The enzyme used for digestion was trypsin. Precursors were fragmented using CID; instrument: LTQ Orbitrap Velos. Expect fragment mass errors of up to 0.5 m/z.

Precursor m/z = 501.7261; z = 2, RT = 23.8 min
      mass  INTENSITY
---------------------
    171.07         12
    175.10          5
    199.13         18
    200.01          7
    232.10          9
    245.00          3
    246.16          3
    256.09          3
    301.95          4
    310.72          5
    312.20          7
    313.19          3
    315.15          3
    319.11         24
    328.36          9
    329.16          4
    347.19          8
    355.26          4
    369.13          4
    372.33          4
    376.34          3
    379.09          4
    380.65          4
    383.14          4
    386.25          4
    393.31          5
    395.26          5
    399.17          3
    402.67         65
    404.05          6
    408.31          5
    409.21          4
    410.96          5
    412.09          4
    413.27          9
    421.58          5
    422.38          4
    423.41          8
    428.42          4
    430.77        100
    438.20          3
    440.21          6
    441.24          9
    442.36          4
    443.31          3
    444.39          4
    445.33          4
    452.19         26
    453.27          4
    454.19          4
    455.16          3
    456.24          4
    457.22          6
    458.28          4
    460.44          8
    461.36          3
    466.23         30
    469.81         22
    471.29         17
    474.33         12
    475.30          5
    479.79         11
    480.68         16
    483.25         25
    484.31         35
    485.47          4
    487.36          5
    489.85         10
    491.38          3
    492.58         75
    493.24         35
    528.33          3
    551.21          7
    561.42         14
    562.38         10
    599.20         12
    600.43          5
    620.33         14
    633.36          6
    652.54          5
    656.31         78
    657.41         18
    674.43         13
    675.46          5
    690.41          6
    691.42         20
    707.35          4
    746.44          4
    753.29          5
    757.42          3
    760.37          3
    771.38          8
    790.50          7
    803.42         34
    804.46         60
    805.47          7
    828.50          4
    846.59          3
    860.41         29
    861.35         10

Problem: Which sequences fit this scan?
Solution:
- AAGFGM(+15.99)GYGR (almost certain)

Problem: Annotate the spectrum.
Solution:
| m/z | ion |
|---|---|
| 175.10 | y1 |
| 232.10 | y2 |
| 319.11 | a4 |
| 347.19 | b4 |
| 386.25 | b5-H2O |
| 395.26 | y3 |
| 402.67 | y7²⁺ |
| 430.77 | y8²⁺ |
| 452.19 | y4 |
| 453.27 | y4+i |
| 466.23 | y9²⁺ |
| 492.58 | p-H2O²⁺ |
| 551.21 | b6 |
| 599.20 | y5 |
| 656.31 | y6 |
| 657.41 | y6+i |
| 753.29 | b8-H2O |
| 771.38 | b8 |
| 803.42 | y7 |
| 860.41 | y8 |
| 861.35 | y8+i |

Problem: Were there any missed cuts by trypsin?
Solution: No site was missed.

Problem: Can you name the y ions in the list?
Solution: y1, y2, y3, y4, y5, y6, y7, y8 and y9.

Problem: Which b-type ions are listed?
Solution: b4, b6 and b8.

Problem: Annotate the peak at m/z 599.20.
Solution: It is y5 at m/z 599.20: the last 5 residues (MGYGR), charge 1+.